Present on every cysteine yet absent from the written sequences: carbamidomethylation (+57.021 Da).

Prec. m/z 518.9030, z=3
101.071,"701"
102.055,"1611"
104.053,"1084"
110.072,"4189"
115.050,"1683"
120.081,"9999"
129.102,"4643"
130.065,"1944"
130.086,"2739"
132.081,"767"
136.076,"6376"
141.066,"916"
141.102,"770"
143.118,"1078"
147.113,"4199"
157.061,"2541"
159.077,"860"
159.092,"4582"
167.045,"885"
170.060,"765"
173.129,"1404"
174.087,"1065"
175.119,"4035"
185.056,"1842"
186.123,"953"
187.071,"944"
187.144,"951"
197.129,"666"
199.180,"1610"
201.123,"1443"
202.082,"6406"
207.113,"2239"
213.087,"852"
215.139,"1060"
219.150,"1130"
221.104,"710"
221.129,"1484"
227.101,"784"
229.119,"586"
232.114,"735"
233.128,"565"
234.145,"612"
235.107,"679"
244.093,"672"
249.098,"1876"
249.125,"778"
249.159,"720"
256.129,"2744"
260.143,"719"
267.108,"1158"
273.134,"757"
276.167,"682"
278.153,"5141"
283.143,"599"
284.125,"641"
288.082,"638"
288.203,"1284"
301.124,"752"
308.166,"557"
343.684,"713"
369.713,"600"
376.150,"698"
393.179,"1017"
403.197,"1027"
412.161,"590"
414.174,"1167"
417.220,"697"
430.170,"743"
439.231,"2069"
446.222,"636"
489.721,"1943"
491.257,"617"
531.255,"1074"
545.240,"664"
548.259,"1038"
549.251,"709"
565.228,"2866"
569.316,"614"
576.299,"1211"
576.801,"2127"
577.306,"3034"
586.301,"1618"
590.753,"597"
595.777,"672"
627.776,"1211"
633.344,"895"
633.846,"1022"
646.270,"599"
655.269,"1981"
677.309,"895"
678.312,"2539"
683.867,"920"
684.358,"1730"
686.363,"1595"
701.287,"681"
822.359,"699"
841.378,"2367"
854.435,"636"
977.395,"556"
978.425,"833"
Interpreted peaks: 102.055 -> immonium E; 104.053 -> immonium M; 110.072 -> immonium H; 120.081 -> immonium F; 129.102 -> y1-H2O; 130.086 -> y1-NH3; 136.076 -> immonium Y; 147.113 -> y1; 174.087 -> a2; 185.056 -> b2-NH3; 202.082 -> b2; 260.143 -> y2-H2O; 278.153 -> y2; 283.143 -> b3-H2O; 284.125 -> b3-NH3; 288.082 -> int GDD; 376.150 -> y3-NH3; 393.179 -> y3; 412.161 -> int EHY-H2O; 414.174 -> int FEH; 430.170 -> int EHY; 489.721 -> y8++; 545.240 -> y9-H2O++; 565.228 -> y5; 627.776 -> y10++; 677.309 -> y11++; 678.312 -> y6; 841.378 -> y7
Peptide candidates:
1. SNVFEHYLGDDMK: very high, 99%
Mods: none
Molecular formula: C68H99N17O23S
Backbone bonds with an ion: 9 of 12
Protein: Dolichyl-diphosphooligosaccharide--protein glycosyltransferase subunit STT3B (STT3B, Q8TCJ2)
Protein positions: 477-489
Protein's organism: Homo sapiens
Neutral mass: 1553.687 Da
Residues whose order the peaks leave open: S1-N2, F4-E5, G9-D10

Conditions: The biological material was derived from Homo sapiens. Fragment ions were generated by HCD.